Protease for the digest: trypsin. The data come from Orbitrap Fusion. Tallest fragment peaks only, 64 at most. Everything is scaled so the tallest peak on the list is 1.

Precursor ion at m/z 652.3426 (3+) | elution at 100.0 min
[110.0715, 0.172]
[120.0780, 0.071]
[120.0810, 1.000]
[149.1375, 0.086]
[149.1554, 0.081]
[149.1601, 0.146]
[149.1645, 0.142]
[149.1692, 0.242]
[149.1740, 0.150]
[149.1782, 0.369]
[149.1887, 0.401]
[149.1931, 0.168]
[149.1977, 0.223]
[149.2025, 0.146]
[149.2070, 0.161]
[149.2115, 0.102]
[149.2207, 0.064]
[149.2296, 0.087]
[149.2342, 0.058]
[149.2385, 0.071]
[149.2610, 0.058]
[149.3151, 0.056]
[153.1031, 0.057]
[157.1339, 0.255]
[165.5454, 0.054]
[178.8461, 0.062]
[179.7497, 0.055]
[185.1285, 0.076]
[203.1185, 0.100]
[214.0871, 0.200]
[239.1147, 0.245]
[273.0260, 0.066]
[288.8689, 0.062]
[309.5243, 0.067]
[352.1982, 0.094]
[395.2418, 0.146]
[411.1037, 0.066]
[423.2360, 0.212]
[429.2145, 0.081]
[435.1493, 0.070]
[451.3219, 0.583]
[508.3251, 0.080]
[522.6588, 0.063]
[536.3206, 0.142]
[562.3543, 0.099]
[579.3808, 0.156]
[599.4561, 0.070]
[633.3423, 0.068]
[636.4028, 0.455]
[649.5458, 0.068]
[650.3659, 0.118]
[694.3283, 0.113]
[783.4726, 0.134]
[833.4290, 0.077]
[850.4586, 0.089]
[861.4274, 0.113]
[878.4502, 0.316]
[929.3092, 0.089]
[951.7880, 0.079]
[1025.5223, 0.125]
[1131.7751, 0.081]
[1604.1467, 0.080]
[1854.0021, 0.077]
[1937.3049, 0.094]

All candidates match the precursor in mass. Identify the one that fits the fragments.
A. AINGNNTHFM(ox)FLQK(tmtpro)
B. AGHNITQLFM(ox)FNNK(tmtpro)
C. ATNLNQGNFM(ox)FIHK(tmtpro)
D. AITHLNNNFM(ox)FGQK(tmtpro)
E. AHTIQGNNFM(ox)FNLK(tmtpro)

Choice D, AITHLNNNFM(ox)FGQK(tmtpro). Matches (b and y ions) = 3 for A, 1 for B, 1 for C, 10 for D and 2 for E.

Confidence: 99%
Matched peaks: y1 at 451.3219, y2 at 579.3808, y3 at 636.4028, y4 at 783.4726, b2 at 185.1285, b4 at 423.2360, b5 at 536.3206, b6 at 650.3659, b8 at 878.4502, b9 at 1025.5223, y2-NH3 at 562.3543, b4-H2O²⁺ at 203.1185, b6-NH3 at 633.3423, b8-NH3 at 861.4274, a2 at 157.1339, a4 at 395.2418, a5 at 508.3251, a8 at 850.4586, int(TH) at 239.1147, int(ITH) at 352.1982, immonium H at 110.0715, immonium F at 120.0810